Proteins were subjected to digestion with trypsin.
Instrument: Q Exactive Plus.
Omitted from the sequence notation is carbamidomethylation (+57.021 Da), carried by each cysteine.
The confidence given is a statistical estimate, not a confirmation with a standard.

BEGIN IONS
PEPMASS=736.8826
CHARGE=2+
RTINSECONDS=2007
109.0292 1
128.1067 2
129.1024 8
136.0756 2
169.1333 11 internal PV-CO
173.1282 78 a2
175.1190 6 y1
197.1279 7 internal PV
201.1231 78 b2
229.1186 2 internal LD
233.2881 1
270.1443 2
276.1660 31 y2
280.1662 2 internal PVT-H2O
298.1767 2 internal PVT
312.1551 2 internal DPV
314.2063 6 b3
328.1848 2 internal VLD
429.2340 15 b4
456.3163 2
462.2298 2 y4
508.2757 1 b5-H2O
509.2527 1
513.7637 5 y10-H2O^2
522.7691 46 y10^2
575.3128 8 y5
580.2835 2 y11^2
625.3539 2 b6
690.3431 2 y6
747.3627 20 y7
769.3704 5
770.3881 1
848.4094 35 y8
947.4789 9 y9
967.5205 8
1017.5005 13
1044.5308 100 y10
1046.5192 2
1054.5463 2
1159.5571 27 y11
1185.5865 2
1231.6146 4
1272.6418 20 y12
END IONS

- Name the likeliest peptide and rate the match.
  1. TVLDPVTGDLADTR (confidence 99%)

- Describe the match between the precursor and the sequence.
  The deviation from the calculated m/z of 736.8832 is -0.8 ppm.

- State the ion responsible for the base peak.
  Identity of m/z 1044.5308: y10 - the last 10 residues (PVTGDLADTR), charge 1+.